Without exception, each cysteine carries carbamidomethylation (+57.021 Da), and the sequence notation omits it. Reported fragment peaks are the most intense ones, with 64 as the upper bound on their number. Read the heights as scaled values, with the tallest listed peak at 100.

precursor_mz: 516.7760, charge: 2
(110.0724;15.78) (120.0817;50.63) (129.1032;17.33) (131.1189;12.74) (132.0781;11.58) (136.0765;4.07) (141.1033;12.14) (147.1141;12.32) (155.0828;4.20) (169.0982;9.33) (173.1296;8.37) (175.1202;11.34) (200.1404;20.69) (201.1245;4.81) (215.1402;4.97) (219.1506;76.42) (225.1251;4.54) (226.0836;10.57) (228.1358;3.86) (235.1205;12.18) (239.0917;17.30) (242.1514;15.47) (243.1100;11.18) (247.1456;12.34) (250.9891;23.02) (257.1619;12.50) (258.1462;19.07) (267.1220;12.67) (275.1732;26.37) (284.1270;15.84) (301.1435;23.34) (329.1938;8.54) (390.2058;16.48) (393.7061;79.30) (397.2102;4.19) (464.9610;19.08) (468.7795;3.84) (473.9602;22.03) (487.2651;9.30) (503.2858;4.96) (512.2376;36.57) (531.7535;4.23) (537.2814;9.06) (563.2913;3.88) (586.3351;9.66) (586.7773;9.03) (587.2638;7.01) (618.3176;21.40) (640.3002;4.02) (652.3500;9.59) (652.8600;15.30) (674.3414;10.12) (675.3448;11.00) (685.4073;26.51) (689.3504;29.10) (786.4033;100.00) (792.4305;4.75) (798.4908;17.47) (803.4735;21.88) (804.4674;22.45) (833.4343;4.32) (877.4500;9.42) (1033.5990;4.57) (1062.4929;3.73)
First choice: VFPADIDQK 99%
Formula: C47H73N11O15; Precursor mass error: +8.4 ppm; Bond coverage: 6 of 8; Species: Homo sapiens; Residues the ladder does not order: V1-F2, I6-D7
Ions assigned:
147.1141 → y1
275.1732 → y2
503.2858 → y4
618.3176 → y5
689.3504 → y6
786.4033 → y7
393.7061 → y7 2+
247.1456 → b2
129.1032 → y1-H2O
257.1619 → y2-H2O
258.1462 → y2-NH3
301.1435 → y5-NH3 2+
219.1506 → a2
141.1033 → internal PA-CO
169.0982 → internal PA
284.1270 → internal PAD
397.2102 → internal PADI
512.2376 → internal PADID
640.3002 → internal PADIDQ
120.0817 → Imm-F

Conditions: The sample was taken from Homo sapiens. The protein sample was treated with trypsin for digestion. The spectra were recorded with HCD fragmentation.